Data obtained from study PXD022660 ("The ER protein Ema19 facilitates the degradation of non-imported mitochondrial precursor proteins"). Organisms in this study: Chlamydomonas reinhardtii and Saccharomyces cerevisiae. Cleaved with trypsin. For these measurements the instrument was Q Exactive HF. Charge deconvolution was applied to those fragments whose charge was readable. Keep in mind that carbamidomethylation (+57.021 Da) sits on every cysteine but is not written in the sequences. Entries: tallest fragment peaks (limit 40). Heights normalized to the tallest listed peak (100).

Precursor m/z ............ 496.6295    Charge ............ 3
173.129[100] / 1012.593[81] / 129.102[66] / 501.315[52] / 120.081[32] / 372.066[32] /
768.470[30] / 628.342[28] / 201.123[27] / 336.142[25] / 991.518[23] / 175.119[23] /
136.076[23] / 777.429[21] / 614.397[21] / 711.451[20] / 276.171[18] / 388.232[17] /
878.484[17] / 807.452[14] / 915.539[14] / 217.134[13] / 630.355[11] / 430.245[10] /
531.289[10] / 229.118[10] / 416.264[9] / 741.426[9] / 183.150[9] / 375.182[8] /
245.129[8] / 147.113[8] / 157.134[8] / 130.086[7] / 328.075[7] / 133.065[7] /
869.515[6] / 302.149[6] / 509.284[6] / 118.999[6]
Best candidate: SLFKPFGPILNVR
Match probability: 0.99
Matched intensity: 59%
Cleavages seen: 9 of 12
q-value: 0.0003
Species: Saccharomyces cerevisiae
Neutral mass: 1486.867 Da
Fragment matches: 120.08 -> imm(F), 173.13 -> a2, 175.12 -> y1, 201.12 -> b2, 217.13 -> int PF-CO, 245.13 -> int PF, 276.17 -> int FK, 302.15 -> int PFG, 388.23 -> y3, 430.25 -> int KPFG, 501.32 -> y4, 614.40 -> y5, 711.45 -> y6, 768.47 -> y7, 777.43 -> b7, 915.54 -> y8, 1012.59 -> y9